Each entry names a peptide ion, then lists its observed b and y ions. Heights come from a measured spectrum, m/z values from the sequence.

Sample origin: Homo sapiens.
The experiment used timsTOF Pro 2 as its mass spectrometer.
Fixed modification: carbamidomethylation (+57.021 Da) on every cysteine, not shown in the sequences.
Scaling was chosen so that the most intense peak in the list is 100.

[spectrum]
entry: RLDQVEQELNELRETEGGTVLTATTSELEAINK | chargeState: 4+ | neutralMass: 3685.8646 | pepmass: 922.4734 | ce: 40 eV
261.156  46 [y2]
374.240  72 [y3]
445.277  50 [y4]
452.243  37 [y8++]
553.290  60 [y10++]
556.291  63 [b9++]
574.320  37 [y5]
588.809  54 [y11++]
612.346  20 [b5]
639.333  54 [y12++]
687.404  26 [y6]
695.875  32 [y13++]
734.376  60 [b12++]
816.446  51 [y7]
869.448  27 [b7]
876.947  44 [b14++]
903.478  26 [y8]
917.476  56 [y18++]
927.471  46 [b15++]
968.000  39 [y19++]
991.993  38 [b16++]
998.490  36 [b8]
1004.526  47 [y9]
1049.014  42 [b18++]
1099.538  32 [b19++]
1105.573  67 [y10]
1149.072  100 [b20++]
1176.611  24 [y11]
1205.614  59 [b21++]
1256.138  29 [b22++]
1277.658  8 [y12]
1291.656  47 [b23++]
1342.180  28 [b24++]
1390.742  39 [y13]
1557.283  18 [b28++]

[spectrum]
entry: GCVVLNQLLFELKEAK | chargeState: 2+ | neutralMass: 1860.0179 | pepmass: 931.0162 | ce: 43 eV
317.128  53 [b3]
416.196  100 [b4]
475.287  22 [y4]
529.280  57 [b5]
588.372  51 [y5]
643.323  41 [b6]
771.382  47 [b7]
864.483  29 [y7]
884.466  23 [b8]
977.567  59 [y8]
1090.651  42 [y9]
1218.709  41 [y10]
1273.661  14 [b11]
1332.752  24 [y11]
1445.836  38 [y12]

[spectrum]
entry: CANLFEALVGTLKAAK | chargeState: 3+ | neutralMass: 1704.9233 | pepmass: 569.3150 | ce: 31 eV
218.150  11 [y2]
232.075  24 [b2]
316.211  22 [y6++]
344.721  46 [y7++]
346.118  39 [b3]
394.255  26 [y8++]
417.282  26 [y4]
450.797  20 [y9++]
459.202  21 [b4]
486.316  32 [y10++]
530.366  25 [y5]
550.837  42 [y11++]
606.270  16 [b5]
624.372  22 [y12++]
631.414  27 [y6]
680.914  26 [y13++]
688.435  100 [y7]
735.313  78 [b6]
737.935  22 [y14++]
787.504  45 [y8]
806.350  13 [b7]
900.588  17 [y9]
919.434  23 [b8]
971.625  16 [y10]
1075.524  15 [b10]
1100.667  21 [y11]
1247.736  18 [y12]

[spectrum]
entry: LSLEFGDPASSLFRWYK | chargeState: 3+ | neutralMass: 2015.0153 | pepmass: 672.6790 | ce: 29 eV
314.207  52 [b3]
443.250  69 [b4]
543.790  41 [y8++]
590.318  54 [b5]
627.835  55 [y10++]
647.340  9 [b6]
685.349  21 [y11++]
713.859  65 [y12++]
762.367  38 [b7]
787.394  49 [y13++]
799.425  29 [y5]
851.915  19 [y14++]
908.457  100 [y15++]
951.973  38 [y16++]
1086.573  25 [y8]
1426.711  15 [y12]

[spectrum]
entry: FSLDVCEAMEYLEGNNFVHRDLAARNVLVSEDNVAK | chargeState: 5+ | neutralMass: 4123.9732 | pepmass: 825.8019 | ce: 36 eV
235.108  89 [b2]
348.192  52 [b3]
463.219  75 [b4]
562.287  58 [b5]
762.363  48 [y7]
799.947  100 [y15++]
851.360  61 [b7]
922.398  100 [b8]
1053.438  63 [b9]
1182.481  34 [b10]
1345.544  76 [b11]

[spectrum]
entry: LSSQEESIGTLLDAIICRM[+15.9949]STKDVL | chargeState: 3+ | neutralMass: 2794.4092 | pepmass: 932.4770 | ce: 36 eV
201.123  67 [b2]
416.214  69 [b4]
545.257  81 [b5]
563.273  49 [y9++]
674.299  52 [b6]
711.876  68 [y12++]
761.331  47 [b7]
874.415  55 [b8]
961.508  41 [y17++]
994.012  75 [b18++]
1061.566  44 [y19++]
1126.087  52 [y20++]
1145.568  65 [b11]
1190.609  55 [y21++]
1298.154  100 [y23++]

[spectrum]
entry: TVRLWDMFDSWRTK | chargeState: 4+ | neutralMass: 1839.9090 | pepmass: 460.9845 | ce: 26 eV
339.190  100 [y5++]
404.262  86 [y3]
470.238  84 [y7++]
470.309  82 [b4]
590.341  61 [y4]
677.373  36 [y5]
792.400  69 [y6]
902.455  82 [b7]
939.468  76 [y7]
1070.509  50 [y8]

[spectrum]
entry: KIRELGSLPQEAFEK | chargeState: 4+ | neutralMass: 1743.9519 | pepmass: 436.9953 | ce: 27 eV
423.224  5 [y3]
424.711  49 [y7++]
449.279  100 [b8++]
494.261  67 [y4]
623.304  26 [y5]
626.356  58 [b11++]
640.414  36 [b5]
697.436  26 [b6]
784.468  36 [b7]
848.415  57 [y7]
897.552  60 [b8]

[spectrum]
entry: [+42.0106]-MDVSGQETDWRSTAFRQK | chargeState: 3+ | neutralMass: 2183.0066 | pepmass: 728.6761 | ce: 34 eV
289.085  16 [b2]
388.154  18 [b3]
475.186  11 [b4]
497.283  12 [y8++]
590.323  11 [y9++]
647.836  17 [y10++]
649.378  14 [y5]
698.360  14 [y11++]
750.426  10 [y6]
762.881  13 [y12++]
789.308  4 [b7]
826.911  10 [y13++]
837.458  14 [y7]
855.421  25 [y14++]
898.937  100 [y15++]
948.472  15 [y16++]
1005.985  22 [y17++]